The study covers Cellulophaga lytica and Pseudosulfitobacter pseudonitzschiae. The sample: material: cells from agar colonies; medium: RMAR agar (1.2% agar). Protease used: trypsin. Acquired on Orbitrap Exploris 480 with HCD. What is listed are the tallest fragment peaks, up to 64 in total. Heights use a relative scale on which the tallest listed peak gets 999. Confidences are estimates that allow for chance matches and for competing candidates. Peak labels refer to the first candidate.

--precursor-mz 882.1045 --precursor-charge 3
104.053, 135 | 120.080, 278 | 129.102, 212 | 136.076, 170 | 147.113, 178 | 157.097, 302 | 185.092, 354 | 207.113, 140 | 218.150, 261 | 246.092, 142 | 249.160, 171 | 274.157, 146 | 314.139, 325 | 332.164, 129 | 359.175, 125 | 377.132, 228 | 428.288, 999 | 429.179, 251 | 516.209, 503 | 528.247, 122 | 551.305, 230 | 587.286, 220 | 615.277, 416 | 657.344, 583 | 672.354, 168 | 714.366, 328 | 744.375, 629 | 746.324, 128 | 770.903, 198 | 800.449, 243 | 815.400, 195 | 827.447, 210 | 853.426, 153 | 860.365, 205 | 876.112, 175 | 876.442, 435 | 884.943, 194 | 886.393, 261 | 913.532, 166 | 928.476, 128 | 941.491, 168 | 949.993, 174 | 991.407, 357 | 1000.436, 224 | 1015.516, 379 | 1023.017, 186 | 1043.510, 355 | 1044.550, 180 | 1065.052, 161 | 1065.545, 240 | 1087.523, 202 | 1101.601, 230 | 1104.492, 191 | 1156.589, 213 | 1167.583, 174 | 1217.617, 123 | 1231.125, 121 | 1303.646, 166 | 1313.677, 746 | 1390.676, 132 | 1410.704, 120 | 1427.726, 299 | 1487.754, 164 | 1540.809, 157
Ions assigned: 104.053: imm. M; 129.102: y1-H2O; 147.113: y1; 157.097: a2; 185.092: b2; 218.150: y2; 246.092: int MN; 314.139: b3; 359.175: int NMI; 377.132: int MNM; 428.288: y4; 429.179: int PEW(ox); 516.209: b4; 528.247: int PEW(ox)V; 551.305: y10^2+; 587.286: a5; 615.277: b5; 657.344: y12^2+; 672.354: y6; 714.366: y13^2+; 746.324: b6; 770.903: y14^2+; 800.449: y7; 827.447: y15^2+; 860.365: b7; 876.112: p-H2O^3+; 876.442: p-H2O^3+ isotope; 913.532: y8; 941.491: y17-NH3^2+; 949.993: y17^2+; 991.407: b8; 1015.516: y18^2+; 1065.052: y19^2+; 1065.545: y19^2+ isotope; 1101.601: y10; 1104.492: b9; 1313.677: y12; 1410.704: y13-NH3; 1427.726: y13; 1540.809: y14
Interpretation: SPEW(ox)VMNMILNPDGMLKEDPIAK - 99%
PTMs: oxidation on W4; Elemental formula: C116H186N28O36S3; Error: +6.4 ppm; Share of listed intensity explained: 70%; Bond coverage: 17 of 22; Protein match: Cytochrome c class I (Celly_1057, F0RET1); Position in protein: 107-129; Species: Cellulophaga lytica; Residues whose order the peaks leave open: S1-P2, P12-D13, G14-M15, E18-D19, P20-I21